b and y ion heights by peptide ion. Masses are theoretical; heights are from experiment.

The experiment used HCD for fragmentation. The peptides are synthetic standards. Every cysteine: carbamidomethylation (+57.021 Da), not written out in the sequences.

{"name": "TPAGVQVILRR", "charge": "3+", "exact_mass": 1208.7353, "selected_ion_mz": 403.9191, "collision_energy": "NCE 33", "peak_list": [[175.119, 0.150, "y1"], [199.108, 0.050, "b2"], [331.220, 0.010, "y2"], [392.761, 0.060, "y6 2+"], [442.295, 0.040, "y7 2+"], [444.304, 0.020, "y3"], [470.806, 0.440, "y8 2+"], [506.325, 1.000, "y9 2+"], [554.851, 0.220, "y10 2+"], [557.388, 0.030, "y4"], [656.457, 0.030, "y5"], [784.515, 0.030, "y6"]]}

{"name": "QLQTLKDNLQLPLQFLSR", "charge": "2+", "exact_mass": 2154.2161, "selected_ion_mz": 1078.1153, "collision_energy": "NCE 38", "peak_list": [[175.119, 0.330, "y1"], [242.150, 0.320, "b2"], [262.151, 0.140, "y2"], [370.208, 0.180, "b3"], [375.235, 0.050, "y3"], [471.256, 0.040, "b4"], [522.303, 0.190, "y4"], [650.362, 0.120, "y5"], [763.446, 0.040, "y6"], [860.499, 1.000, "y7"], [973.583, 0.350, "y8"], [1101.641, 0.310, "y9"], [1214.726, 0.150, "y10"], [1328.769, 0.360, "y11"], [1443.795, 0.360, "y12"], [1571.890, 0.180, "y13"]]}

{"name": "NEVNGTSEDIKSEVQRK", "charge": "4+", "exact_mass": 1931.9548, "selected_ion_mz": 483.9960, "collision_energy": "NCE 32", "peak_list": [[147.113, 0.100, "y1"], [244.093, 0.480, "b2"], [265.674, 0.060, "y4 2+"], [303.214, 0.030, "y2"], [329.870, 0.140, "y8 3+"], [343.161, 0.170, "b3"], [373.711, 0.090, "y6 2+"], [431.272, 0.130, "y3"], [437.759, 0.220, "y7 2+"], [440.237, 0.140, "y11 3+"], [494.301, 0.370, "y8 2+"], [530.341, 0.150, "y4"], [530.941, 0.030, "y14 3+"], [551.814, 0.390, "y9 2+"], [594.281, 0.020, "b11 2+"], [616.336, 0.300, "y10 2+"], [659.383, 0.080, "y5"], [659.852, 1.000, "y11 2+"], [710.376, 0.250, "y12 2+"], [738.886, 0.670, "y13 2+"], [746.416, 0.540, "y6"], [795.908, 0.380, "y14 2+"], [874.510, 0.200, "y7"], [987.595, 0.040, "y8"], [1102.621, 0.020, "y9"]]}

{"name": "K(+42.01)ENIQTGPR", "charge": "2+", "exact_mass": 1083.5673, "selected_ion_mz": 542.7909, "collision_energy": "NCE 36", "peak_list": [[175.119, 0.080, "y1"], [300.155, 0.300, "b2"], [329.193, 0.260, "y3"], [414.198, 0.330, "b3"], [430.241, 0.370, "y4"], [527.282, 0.070, "b4"], [558.299, 0.480, "y5"], [671.383, 0.310, "y6"], [785.426, 1.000, "y7"], [914.469, 0.450, "y8"]]}

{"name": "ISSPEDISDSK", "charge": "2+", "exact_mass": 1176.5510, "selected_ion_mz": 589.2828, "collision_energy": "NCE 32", "peak_list": [[147.113, 0.180, "y1"], [201.123, 0.300, "b2"], [234.145, 0.460, "y2"], [349.172, 0.090, "y3"], [436.204, 0.300, "y4"], [445.709, 1.000, "y8 2+"], [489.225, 0.250, "y9 2+"], [514.251, 0.050, "b5"], [549.288, 0.220, "y5"], [629.278, 0.030, "b6"], [664.315, 0.350, "y6"], [793.357, 0.280, "y7"], [890.410, 0.960, "y8"], [977.442, 0.610, "y9"], [1031.453, 0.030, "b10"], [1064.474, 0.650, "y10"]]}

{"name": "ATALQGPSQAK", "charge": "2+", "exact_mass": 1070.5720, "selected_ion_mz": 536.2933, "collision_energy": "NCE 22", "peak_list": [[147.113, 0.050, "y1"], [173.092, 0.120, "b2"], [218.150, 0.070, "y2"], [244.129, 0.110, "b3"], [346.208, 0.020, "y3"], [357.213, 0.320, "b4"], [358.190, 0.060, "y7 2+"], [414.732, 0.120, "y8 2+"], [433.241, 0.010, "y4"], [450.251, 0.230, "y9 2+"], [485.272, 0.240, "b5"], [500.775, 0.080, "y10 2+"], [530.293, 0.220, "y5"], [542.293, 0.070, "b6"], [587.315, 1.000, "y6"], [715.373, 0.610, "y7"], [828.457, 0.200, "y8"], [854.437, 0.030, "b9"], [899.495, 0.240, "y9"], [925.474, 0.030, "b10"]]}

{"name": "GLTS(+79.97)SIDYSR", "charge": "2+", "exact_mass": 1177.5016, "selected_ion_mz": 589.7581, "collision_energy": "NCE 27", "peak_list": [[171.113, 0.410, "b2"], [175.119, 0.210, "y1"], [262.151, 0.280, "y2"], [272.160, 0.230, "b3"], [425.214, 0.410, "y3"], [504.705, 0.440, "y8 2+"], [540.241, 1.000, "y4"], [561.247, 0.080, "y9 2+"], [653.325, 0.460, "y5"], [740.357, 0.570, "y6"], [907.356, 0.460, "y7"], [1008.403, 0.190, "y8"]]}

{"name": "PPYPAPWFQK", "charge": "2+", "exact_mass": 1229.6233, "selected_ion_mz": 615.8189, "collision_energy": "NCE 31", "peak_list": [[147.113, 0.218, "y1"], [195.113, 0.080, "b2"], [275.171, 0.115, "y2"], [353.190, 0.046, "y5 2+"], [358.176, 0.264, "b3"], [422.240, 0.126, "y3"], [437.235, 0.195, "y7 2+"], [455.229, 0.034, "b4"], [518.766, 0.115, "y8 2+"], [526.266, 0.322, "b5"], [567.293, 0.115, "y9 2+"], [623.319, 0.034, "b6"], [705.372, 0.471, "y5"], [776.409, 0.092, "y6"], [809.398, 0.425, "b7"], [873.462, 1.000, "y7"], [956.466, 0.299, "b8"], [1036.525, 0.184, "y8"], [1084.525, 0.126, "b9"], [1133.578, 0.207, "y9"]]}